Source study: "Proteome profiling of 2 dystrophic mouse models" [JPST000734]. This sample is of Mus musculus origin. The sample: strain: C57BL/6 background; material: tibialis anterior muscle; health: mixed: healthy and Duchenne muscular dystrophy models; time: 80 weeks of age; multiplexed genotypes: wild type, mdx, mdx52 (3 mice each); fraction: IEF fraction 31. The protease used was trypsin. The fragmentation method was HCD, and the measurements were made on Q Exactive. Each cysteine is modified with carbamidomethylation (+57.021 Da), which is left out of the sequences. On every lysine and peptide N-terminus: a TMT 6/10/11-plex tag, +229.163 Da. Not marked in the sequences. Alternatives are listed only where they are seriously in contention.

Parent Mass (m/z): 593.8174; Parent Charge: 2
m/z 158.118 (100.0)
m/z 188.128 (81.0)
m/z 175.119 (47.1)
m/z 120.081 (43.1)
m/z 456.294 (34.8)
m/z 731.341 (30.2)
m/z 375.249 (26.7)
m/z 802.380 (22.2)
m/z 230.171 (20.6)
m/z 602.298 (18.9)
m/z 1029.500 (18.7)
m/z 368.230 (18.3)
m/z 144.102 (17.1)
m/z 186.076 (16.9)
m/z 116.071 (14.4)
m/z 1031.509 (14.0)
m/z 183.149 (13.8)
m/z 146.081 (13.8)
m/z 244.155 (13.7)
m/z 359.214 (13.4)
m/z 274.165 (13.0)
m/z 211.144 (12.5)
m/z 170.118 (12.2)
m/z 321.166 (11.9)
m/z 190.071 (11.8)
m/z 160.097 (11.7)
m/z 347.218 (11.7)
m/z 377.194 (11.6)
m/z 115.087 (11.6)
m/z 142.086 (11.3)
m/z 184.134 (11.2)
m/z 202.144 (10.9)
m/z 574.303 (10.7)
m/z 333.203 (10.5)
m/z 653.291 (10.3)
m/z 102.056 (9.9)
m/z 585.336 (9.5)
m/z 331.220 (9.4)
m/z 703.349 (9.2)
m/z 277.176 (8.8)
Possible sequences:
- ENEEAPLR (confidence 99%)
Formula: C47[13C]4H84N13[15N]O18 | Theoretical neutral mass: 1185.6193 Da | Intensity explained: 32% | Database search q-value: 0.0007 | Protein: Insulin-like growth factor-binding protein 6 (Igfbp6, P47880) | Residues: 89-96 | Neutral mass: 1185.620 Da | Order taken from the database: N2-E3, P6-L7
Annotation:
175.119,y1
456.294,y4
731.341,b4
802.380,b5
230.171,cleaved tag
602.298,b3
368.230,y3-NH3
359.214,b1
574.303,a3
102.056,imm. E
585.336,y5
331.220,a1
703.349,a4